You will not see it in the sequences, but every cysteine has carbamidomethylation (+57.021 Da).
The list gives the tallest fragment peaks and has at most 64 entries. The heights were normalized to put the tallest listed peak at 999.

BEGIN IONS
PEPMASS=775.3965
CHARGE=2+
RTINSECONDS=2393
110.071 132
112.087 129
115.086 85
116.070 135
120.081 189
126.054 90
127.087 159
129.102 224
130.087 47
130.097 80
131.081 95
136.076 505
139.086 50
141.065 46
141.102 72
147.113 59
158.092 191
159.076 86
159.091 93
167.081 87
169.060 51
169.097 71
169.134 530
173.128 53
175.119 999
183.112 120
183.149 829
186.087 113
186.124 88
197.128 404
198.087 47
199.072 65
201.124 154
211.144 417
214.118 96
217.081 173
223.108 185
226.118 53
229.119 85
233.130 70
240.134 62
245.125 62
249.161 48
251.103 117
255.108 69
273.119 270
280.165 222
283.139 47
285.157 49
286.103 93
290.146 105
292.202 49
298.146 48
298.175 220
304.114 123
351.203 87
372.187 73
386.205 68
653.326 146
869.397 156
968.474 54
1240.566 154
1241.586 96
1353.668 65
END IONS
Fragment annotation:
175.119 → y(1)
290.146 → y(2)
653.326 → y(5)
869.397 → y(7)
968.474 → y(8)
1240.566 → y(11)
1353.668 → y(12)
197.128 → b(2)
158.092 → y(1)-NH3
273.119 → y(2)-NH3
386.205 → y(3)-NH3
292.202 → b(3)-H2O
169.134 → a(2)
280.165 → internal-PLS-H2O
285.157 → internal-ANV
286.103 → internal-SES-H2O
298.175 → internal-PLS
304.114 → internal-SES
372.187 → internal-SANV
112.087 → imm(R-NH3)
136.076 → imm(Y)
Sequences that fit: {"VPLSANVSESYLDR": "firm, 99%"}
PTMs: none | Elemental formula: C67H108N18O24 | Theoretical neutral mass: 1548.7784 Da | Mass error: +0.0 ppm | Backbone bonds with an ion: 7 of 13 | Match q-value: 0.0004 | Neutral mass: 1548.778 Da

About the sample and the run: The enzyme used for digestion was trypsin. Precursors were fragmented using HCD.